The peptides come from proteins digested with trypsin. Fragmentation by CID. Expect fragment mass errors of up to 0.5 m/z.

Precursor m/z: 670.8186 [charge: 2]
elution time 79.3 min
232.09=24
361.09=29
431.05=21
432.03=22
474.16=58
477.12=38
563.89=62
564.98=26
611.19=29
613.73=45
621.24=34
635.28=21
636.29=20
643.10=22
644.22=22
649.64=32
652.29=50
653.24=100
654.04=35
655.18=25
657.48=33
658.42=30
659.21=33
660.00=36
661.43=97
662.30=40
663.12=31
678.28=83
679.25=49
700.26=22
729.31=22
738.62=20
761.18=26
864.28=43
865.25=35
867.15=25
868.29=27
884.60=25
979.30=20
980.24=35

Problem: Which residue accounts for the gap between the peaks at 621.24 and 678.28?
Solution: Spacing 57.04 -> glycine (G), residue mass 57.02.

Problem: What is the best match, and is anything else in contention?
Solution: VDFDWGFLEGR
Reliability: 99%

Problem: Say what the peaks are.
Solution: 232.09 [y2], 361.09 [y3], 474.16 [y4], 477.12 [b4], 563.89 [y9++], 621.24 [y5], 661.43 [parent-H2O++], 678.28 [y6], 864.28 [y7], 867.15 [b7], 979.30 [y8], 980.24 [b8]